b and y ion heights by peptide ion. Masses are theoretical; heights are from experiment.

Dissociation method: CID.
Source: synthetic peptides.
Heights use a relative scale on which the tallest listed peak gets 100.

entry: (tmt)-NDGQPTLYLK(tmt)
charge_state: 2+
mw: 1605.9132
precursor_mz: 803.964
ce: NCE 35
msms:
- {moz: 344.213, i: 12, ion: "b1"}
- {moz: 376.276, i: 25, ion: "y1"}
- {moz: 459.240, i: 66, ion: "b2"}
- {moz: 489.360, i: 22, ion: "y2"}
- {moz: 516.262, i: 13, ion: "b3"}
- {moz: 644.320, i: 82, ion: "b4"}
- {moz: 652.423, i: 33, ion: "y3"}
- {moz: 741.373, i: 3, ion: "b5"}
- {moz: 765.507, i: 10, ion: "y4"}
- {moz: 842.421, i: 9, ion: "b6"}
- {moz: 866.555, i: 4, ion: "y5"}
- {moz: 955.505, i: 16, ion: "b7"}
- {moz: 963.608, i: 100, ion: "y6"}
- {moz: 1091.666, i: 5, ion: "y7"}
- {moz: 1118.568, i: 17, ion: "b8"}
- {moz: 1148.688, i: 55, ion: "y8"}
- {moz: 1231.652, i: 16, ion: "b9"}
- {moz: 1263.715, i: 7, ion: "y9"}

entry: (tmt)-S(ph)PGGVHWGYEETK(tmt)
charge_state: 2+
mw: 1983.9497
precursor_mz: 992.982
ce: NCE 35
msms:
- {moz: 376.276, i: 13, ion: "y1"}
- {moz: 397.169, i: 30, ion: "b1"}
- {moz: 477.323, i: 23, ion: "y2"}
- {moz: 478.250, i: 1, ion: "y6^2+"}
- {moz: 494.221, i: 1, ion: "b2"}
- {moz: 544.250, i: 2, ion: "b8^2+"}
- {moz: 551.243, i: 6, ion: "b3"}
- {moz: 571.290, i: 2, ion: "y7^2+"}
- {moz: 606.366, i: 15, ion: "y3"}
- {moz: 608.264, i: 12, ion: "b4"}
- {moz: 639.819, i: 2, ion: "y8^2+"}
- {moz: 689.354, i: 2, ion: "y9^2+"}
- {moz: 690.303, i: 2, ion: "b10^2+"}
- {moz: 707.333, i: 27, ion: "b5"}
- {moz: 717.864, i: 7, ion: "y10^2+"}
- {moz: 735.409, i: 10, ion: "y4"}
- {moz: 746.375, i: 18, ion: "y11^2+"}
- {moz: 794.901, i: 51, ion: "y12^2+"}
- {moz: 805.348, i: 8, ion: "b12^2+"}
- {moz: 844.392, i: 19, ion: "b6"}
- {moz: 898.472, i: 27, ion: "y5"}
- {moz: 955.493, i: 51, ion: "y6"}
- {moz: 1030.471, i: 12, ion: "b7"}
- {moz: 1087.492, i: 5, ion: "b8"}
- {moz: 1141.573, i: 40, ion: "y7"}
- {moz: 1250.556, i: 4, ion: "b9"}
- {moz: 1278.632, i: 48, ion: "y8"}
- {moz: 1377.700, i: 11, ion: "y9"}
- {moz: 1379.598, i: 7, ion: "b10"}
- {moz: 1434.721, i: 14, ion: "y10"}
- {moz: 1491.743, i: 2, ion: "y11"}
- {moz: 1508.641, i: 7, ion: "b11"}
- {moz: 1588.796, i: 100, ion: "y12"}
- {moz: 1609.689, i: 3, ion: "b12"}

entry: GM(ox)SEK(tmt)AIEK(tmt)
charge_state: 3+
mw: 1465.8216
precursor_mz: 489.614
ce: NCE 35
msms:
- {moz: 205.064, i: 3, ion: "b2"}
- {moz: 376.276, i: 56, ion: "y1"}
- {moz: 389.702, i: 7, ion: "b5^2+"}
- {moz: 421.139, i: 4, ion: "b4"}
- {moz: 425.221, i: 21, ion: "b6^2+"}
- {moz: 481.763, i: 64, ion: "b7^2+"}
- {moz: 505.318, i: 100, ion: "y2"}
- {moz: 523.852, i: 7, ion: "y5^2+"}
- {moz: 546.284, i: 15, ion: "b8^2+"}
- {moz: 588.374, i: 7, ion: "y6^2+"}
- {moz: 618.402, i: 21, ion: "y3"}
- {moz: 631.890, i: 23, ion: "y7^2+"}
- {moz: 689.440, i: 10, ion: "y4"}
- {moz: 849.434, i: 1, ion: "b6"}

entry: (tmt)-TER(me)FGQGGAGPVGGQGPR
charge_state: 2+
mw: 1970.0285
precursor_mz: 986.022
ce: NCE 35
msms:
- {moz: 329.193, i: 2, ion: "y3"}
- {moz: 331.218, i: 4, ion: "b1"}
- {moz: 457.252, i: 1, ion: "y4"}
- {moz: 460.260, i: 11, ion: "b2"}
- {moz: 514.273, i: 3, ion: "y5"}
- {moz: 571.295, i: 7, ion: "y6"}
- {moz: 574.307, i: 15, ion: "b9^2+"}
- {moz: 602.817, i: 3, ion: "b10^2+"}
- {moz: 630.377, i: 4, ion: "b3"}
- {moz: 651.344, i: 3, ion: "b11^2+"}
- {moz: 671.337, i: 1, ion: "y15^2+"}
- {moz: 700.878, i: 3, ion: "b12^2+"}
- {moz: 729.389, i: 4, ion: "b13^2+"}
- {moz: 756.395, i: 100, ion: "y16^2+"}
- {moz: 757.899, i: 10, ion: "b14^2+"}
- {moz: 767.416, i: 6, ion: "y8"}
- {moz: 777.446, i: 4, ion: "b4"}
- {moz: 821.929, i: 17, ion: "b15^2+"}
- {moz: 824.437, i: 11, ion: "y9"}
- {moz: 834.467, i: 9, ion: "b5"}
- {moz: 850.439, i: 12, ion: "b16^2+"}
- {moz: 895.474, i: 8, ion: "y10"}
- {moz: 898.966, i: 23, ion: "b17^2+"}
- {moz: 952.496, i: 14, ion: "y11"}
- {moz: 962.526, i: 50, ion: "b6"}
- {moz: 1009.517, i: 15, ion: "y12"}
- {moz: 1019.547, i: 4, ion: "b7"}
- {moz: 1076.569, i: 4, ion: "b8"}
- {moz: 1137.576, i: 3, ion: "y13"}
- {moz: 1147.606, i: 7, ion: "b9"}
- {moz: 1194.597, i: 14, ion: "y14"}
- {moz: 1204.627, i: 8, ion: "b10"}
- {moz: 1301.680, i: 1, ion: "b11"}
- {moz: 1341.666, i: 22, ion: "y15"}
- {moz: 1400.748, i: 9, ion: "b12"}
- {moz: 1457.770, i: 5, ion: "b13"}
- {moz: 1511.783, i: 2, ion: "y16"}
- {moz: 1514.791, i: 6, ion: "b14"}
- {moz: 1642.850, i: 6, ion: "b15"}
- {moz: 1699.871, i: 6, ion: "b16"}
- {moz: 1796.924, i: 6, ion: "b17"}